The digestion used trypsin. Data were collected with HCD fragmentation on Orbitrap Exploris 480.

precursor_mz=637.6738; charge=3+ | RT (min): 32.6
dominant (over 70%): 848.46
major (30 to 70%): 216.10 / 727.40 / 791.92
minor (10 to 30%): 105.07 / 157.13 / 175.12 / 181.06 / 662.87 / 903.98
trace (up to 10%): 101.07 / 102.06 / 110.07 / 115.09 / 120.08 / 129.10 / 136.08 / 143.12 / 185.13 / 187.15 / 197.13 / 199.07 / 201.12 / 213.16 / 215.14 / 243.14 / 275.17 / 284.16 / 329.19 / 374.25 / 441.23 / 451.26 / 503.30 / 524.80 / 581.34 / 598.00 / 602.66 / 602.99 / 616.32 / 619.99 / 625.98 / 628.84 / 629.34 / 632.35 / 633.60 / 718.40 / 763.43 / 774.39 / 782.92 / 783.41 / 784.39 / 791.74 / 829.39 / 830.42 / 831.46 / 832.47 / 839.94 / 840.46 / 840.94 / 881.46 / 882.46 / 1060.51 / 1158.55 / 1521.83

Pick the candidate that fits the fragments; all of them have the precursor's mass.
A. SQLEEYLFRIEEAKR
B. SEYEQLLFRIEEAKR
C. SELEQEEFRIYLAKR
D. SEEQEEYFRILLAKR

A fits best. Matching the b and y ions to the spectrum gives 13 for A, 7 for B, 3 for C and 2 for D.

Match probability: 99%
Matched peaks:
| m/z | ion |
|---|---|
| 101.07 | imm(Q) |
| 102.06 | imm(E) |
| 120.08 | imm(F) |
| 136.08 | imm(Y) |
| 175.12 | y1 |
| 199.07 | b2-NH3 |
| 215.14 | internal LE-CO |
| 216.10 | b2 |
| 243.14 | internal LE |
| 329.19 | b3 |
| 374.25 | y3 |
| 451.26 | y7^2 |
| 503.30 | y4 |
| 524.80 | y8^2 |
| 581.34 | y9^2 |
| 632.35 | y5 |
| 662.87 | y10^2 |
| 718.40 | y11-H2O^2 |
| 727.40 | y11^2 |
| 782.92 | y12-H2O^2 |
| 783.41 | y12-NH3^2 |
| 791.92 | y12^2 |
| 839.94 | y13-NH3^2 |
| 848.46 | y13^2 |
| 903.98 | y14-NH3^2 |